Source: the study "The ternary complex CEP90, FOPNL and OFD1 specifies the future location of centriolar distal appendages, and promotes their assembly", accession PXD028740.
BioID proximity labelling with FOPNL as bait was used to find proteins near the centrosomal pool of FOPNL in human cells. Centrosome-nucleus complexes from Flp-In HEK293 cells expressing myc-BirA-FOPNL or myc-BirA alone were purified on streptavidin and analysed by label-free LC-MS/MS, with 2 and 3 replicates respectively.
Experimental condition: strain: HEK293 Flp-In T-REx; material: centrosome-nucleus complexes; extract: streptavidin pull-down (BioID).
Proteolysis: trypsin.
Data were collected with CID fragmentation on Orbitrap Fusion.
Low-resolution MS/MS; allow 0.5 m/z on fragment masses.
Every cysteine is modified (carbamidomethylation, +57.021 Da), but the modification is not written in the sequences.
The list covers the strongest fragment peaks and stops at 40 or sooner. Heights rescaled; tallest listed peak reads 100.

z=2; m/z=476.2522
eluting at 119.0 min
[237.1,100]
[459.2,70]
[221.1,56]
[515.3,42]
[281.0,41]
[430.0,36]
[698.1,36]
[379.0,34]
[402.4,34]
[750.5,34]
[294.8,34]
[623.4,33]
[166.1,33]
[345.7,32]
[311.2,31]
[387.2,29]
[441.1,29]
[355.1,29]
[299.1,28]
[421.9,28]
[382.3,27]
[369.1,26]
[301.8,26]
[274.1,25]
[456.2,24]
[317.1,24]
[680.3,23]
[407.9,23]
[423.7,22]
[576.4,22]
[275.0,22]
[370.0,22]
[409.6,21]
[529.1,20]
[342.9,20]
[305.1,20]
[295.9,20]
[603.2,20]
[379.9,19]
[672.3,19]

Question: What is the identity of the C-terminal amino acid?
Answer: Phenylalanine (F)

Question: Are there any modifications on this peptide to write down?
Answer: No, none to report.

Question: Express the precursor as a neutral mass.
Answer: 950.490 Da, calculated as (m/z − 1.00728) × 2.

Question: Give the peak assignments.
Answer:
mz,ion
166.1,y1
237.1,y2
274.1,b2
387.2,b3
515.3,b4

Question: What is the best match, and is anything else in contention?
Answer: LCLQSIAF (confidence 95%)

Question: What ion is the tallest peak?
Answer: m/z 237.1 is identified as y2, representing the last 2 residues (AF), charge 1+.